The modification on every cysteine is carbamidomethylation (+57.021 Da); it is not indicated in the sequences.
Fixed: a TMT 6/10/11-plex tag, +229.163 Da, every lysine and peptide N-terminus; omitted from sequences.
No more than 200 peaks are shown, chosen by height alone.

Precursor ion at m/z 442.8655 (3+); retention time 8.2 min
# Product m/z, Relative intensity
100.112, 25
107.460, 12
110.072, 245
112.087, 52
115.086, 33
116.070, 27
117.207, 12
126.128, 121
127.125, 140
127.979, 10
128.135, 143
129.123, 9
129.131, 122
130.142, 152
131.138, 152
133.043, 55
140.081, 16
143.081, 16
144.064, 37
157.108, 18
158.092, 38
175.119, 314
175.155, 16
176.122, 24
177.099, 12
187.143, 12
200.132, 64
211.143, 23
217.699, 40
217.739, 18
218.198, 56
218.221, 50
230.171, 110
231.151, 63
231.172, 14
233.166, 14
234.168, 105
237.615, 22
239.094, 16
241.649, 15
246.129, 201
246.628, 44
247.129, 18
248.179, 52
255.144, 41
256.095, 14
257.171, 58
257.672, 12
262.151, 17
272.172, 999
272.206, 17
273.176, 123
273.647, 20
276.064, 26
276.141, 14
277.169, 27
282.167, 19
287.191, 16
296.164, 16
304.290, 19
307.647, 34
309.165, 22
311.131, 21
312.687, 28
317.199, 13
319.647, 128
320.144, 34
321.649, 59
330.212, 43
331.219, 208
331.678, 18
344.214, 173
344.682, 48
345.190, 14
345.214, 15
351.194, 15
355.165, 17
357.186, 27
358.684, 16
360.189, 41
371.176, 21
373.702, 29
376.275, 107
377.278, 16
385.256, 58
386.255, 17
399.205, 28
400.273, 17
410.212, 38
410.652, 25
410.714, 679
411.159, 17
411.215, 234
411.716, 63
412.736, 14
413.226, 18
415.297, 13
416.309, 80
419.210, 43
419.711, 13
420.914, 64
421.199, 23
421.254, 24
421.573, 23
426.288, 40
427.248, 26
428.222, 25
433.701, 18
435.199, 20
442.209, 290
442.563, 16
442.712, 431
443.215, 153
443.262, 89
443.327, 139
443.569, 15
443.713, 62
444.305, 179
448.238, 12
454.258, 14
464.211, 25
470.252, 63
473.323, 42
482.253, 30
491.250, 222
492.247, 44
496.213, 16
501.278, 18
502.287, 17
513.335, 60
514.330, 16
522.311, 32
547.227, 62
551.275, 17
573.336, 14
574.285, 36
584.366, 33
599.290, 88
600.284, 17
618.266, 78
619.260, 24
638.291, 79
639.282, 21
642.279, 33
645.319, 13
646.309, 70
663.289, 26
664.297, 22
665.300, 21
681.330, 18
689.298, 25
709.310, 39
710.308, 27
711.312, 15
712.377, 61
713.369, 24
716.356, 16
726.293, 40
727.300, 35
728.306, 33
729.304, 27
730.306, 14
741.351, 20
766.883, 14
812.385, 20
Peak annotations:
175.119 y1
272.172 y2
547.227 y4
618.266 y5
689.298 y6
344.214 b1
491.250 b2
638.291 b3
709.310 b4
157.108 y1-H2O
158.092 y1-NH3
255.144 y2-NH3
427.248 b2-CH4SO
574.285 b3-CH4SO
716.356 b5-CH4SO
681.330 a4
112.087 immonium R-NH3
133.043 immonium C(cam)
230.171 intact tag
126.128 tag reporter
127.125 tag reporter
128.135 tag reporter
129.131 tag reporter
130.142 tag reporter
131.138 tag reporter
176.122 y1 isotope
231.172 intact tag isotope
273.176 y2 isotope
710.308 b4 isotope
711.312 b4 2nd isotope
Peptide: NM[+15.9949]M[+15.9949]AACDPR
Match confidence: 99%
Modifications: oxidation on M2 and oxidation on M3
Molecular formula: C48[13C]4H88N15[15N]O18S3
Error: +1.3 ppm
Intensity explained: 34%
Cleavages seen: 7 of 8
Observed mass: 1325.575 Da
Order not shown by the fragments: C6-D7

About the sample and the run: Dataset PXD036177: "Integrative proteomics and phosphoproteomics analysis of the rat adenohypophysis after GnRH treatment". Species: Rattus norvegicus. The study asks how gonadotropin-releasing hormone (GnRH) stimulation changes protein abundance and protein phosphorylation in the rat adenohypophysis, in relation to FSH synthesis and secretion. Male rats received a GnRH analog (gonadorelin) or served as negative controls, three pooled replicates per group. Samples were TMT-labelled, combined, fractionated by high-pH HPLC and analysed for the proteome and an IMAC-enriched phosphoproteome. Experimental condition: material: adenohypophysis; multiplexed conditions: negative control and GnRH (gonadorelin) treated. The digesting enzyme was trypsin. Measured on Q Exactive HF (HCD).